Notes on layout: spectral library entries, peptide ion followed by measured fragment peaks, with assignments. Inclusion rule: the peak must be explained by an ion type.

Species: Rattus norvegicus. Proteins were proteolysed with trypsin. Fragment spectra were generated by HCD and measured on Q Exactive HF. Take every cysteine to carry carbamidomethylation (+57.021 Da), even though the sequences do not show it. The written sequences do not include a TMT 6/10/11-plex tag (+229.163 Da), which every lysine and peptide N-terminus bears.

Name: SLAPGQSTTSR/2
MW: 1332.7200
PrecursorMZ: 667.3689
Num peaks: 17
158.0923 94 y1-NH3
175.1196 544 y1
230.1705 784 whole tag
245.1235 161 y2-NH3
262.1540 94 y2
317.2023 509 b1
402.2914 114 a2
430.2863 600 b2
473.3303 153 a3
501.3241 999 b3
551.2792 114 y5
658.3649 404 precursor-H2O 2+
783.4575 145 b6
816.3904 105 y8-NH3
833.4094 842 y8
904.4464 387 y9
1017.5344 225 y10
Assignment confidence: 99%

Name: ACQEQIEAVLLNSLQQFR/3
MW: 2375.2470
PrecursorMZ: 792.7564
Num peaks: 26
102.0556 137 immonium E
120.0812 198 immonium F
175.1194 392 y1
201.0879 91 internal EA
243.1343 221 internal IE
314.1716 146 internal IEA
322.1872 185 y2
450.2473 167 y3
578.3070 292 y4
589.2975 169 b3
691.3914 208 y5
718.3428 311 b4
778.4241 348 y6
846.3983 999 b5
875.4367 167 y7-NH3
892.4646 924 y7
959.4872 246 b6
988.5131 155 y8-NH3
1005.5482 650 y8
1088.5259 194 b7
1101.6189 122 y9-NH3
1118.6310 425 y9
1159.5587 336 b8
1217.6915 144 y10
1258.6221 216 b9
1288.7391 94 y11
Assignment confidence: 99%

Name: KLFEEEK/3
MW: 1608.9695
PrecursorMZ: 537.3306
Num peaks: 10
120.0811 197 immonium F
230.1708 960 whole tag
294.2192 183 b1 2+
376.2764 999 y1
424.2885 203 b3 2+
487.3091 622 y2-H2O
531.3281 206 precursor-H2O 3+
634.3654 275 y3
763.4059 241 y4
910.4784 167 y5
Assignment confidence: 99%